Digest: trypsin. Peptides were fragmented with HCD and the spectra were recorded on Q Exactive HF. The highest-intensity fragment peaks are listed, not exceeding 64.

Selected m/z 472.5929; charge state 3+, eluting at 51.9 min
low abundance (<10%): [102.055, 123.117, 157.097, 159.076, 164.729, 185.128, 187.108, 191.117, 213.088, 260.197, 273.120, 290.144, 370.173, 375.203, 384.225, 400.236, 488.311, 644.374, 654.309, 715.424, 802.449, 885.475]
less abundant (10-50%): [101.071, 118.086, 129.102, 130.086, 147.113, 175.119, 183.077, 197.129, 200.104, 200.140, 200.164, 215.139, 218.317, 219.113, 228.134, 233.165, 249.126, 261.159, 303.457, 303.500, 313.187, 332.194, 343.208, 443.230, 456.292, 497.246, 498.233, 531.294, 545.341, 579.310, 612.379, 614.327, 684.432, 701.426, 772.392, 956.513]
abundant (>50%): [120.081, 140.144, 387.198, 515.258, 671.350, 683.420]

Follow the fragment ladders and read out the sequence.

A precursor at m/z 472.5929 with charge 3+ means a neutral mass of 1414.757 Da.

y ladder, starting at 19.018 for water plus a proton, read from the C-terminus:
y1 175.119: +156.101 = R
y2 290.144: +115.025 = D
y3 387.198: +97.054 = P
y4 515.258: +128.060 = Q
y5 614.327: +99.069 = V
y6 671.350: +57.023 = G
y7 772.392: +101.042 = T
y8 885.475: +113.083 = L/I
y9 956.513: +71.038 = A
MH+ minus the last y ion: 459.25 = an unread stretch

b series read N-terminus first; origin at a proton (1.007):
b2 200.104: +199.097 = a gap, perhaps A + Q
b3 313.187: +113.083 = L/I
b5 531.294: +218.107 = a gap, perhaps A + F
b6 644.374: +113.080 = L/I
b8 802.449: +158.075 = a gap, perhaps A + S, or G + T

Joining the ladders at b 313.187 and y 956.513: 147.07 = F

From these steps alone: <gap 199.097>LFALTGVQPDR. L is written for L/I.

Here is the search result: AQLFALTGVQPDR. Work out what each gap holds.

The gap of 199.097 is AQ, calculated 199.096.
The peptide's calculated mass is 1414.757 Da.

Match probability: 99%
Annotated peaks:
175.119	y1
290.144	y2
387.198	y3
515.258	y4
614.327	y5
671.350	y6
772.392	y7
885.475	y8
956.513	y9
200.104	b2
313.187	b3
531.294	b5
644.374	b6
802.449	b8
273.120	y2-NH3
370.173	y3-NH3
497.246	y4-H2O
498.233	y4-NH3
249.126	y4-H2O++
654.309	y6-NH3
183.077	b2-NH3
443.230	b4-NH3
129.102	internal-GV-CO
157.097	internal-GV
159.076	internal-TG
185.128	internal-AL
191.117	internal-FA-CO
197.129	internal-LT-H2O
200.140	internal-VQ-CO
213.088	internal-PD
215.139	internal-LT
219.113	internal-FA
228.134	internal-VQ
233.165	internal-LF-CO
261.159	internal-LF
332.194	internal-LFA
101.071	immonium Q
120.081	immonium F